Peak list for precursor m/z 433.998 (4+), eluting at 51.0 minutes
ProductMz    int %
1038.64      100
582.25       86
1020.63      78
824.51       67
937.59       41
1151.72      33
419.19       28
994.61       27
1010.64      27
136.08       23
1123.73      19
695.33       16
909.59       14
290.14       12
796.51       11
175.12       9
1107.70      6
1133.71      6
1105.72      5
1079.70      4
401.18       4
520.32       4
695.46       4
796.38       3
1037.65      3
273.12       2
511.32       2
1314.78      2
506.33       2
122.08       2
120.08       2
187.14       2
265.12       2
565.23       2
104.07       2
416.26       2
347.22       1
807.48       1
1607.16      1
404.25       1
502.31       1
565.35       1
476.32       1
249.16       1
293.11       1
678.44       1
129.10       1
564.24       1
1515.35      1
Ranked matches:
* RGLRVIEITIYEDR (confidence 99%)
Mods: none; Formula: C76H129N23O23; Calculated monoisotopic mass: 1731.9632 Da; Share of listed intensity explained: 90%; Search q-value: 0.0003; Protein's organism: Bos taurus; Observed mass: 1731.963 Da
Fragment ions:
* 136.08 = Y immonium
* 175.12 = y1
* 265.12 = internal YE-CO
* 273.12 = y2-NH3
* 290.14 = y2
* 293.11 = internal YE
* 401.18 = y3-H2O
* 404.25 = b7-NH3^2
* 419.19 = y3
* 564.24 = y4-H2O
* 565.23 = y4-NH3
* 565.35 = b5-NH3
* 582.25 = y4
* 678.44 = b6-NH3
* 695.33 = y5
* 695.46 = b6
* 796.38 = y6
* 796.51 = a7
* 807.48 = b7-NH3
* 824.51 = b7
* 909.59 = a8
* 937.59 = b8
* 1010.64 = a9
* 1020.63 = b9-H2O
* 1038.64 = b9
* 1123.73 = a10
* 1133.71 = b10-H2O
* 1151.72 = b10
* 1314.78 = b11

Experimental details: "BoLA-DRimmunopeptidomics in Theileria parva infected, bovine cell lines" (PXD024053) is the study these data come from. The specimen is from Bos taurus. Protease treatment was omitted before the peptides were measured.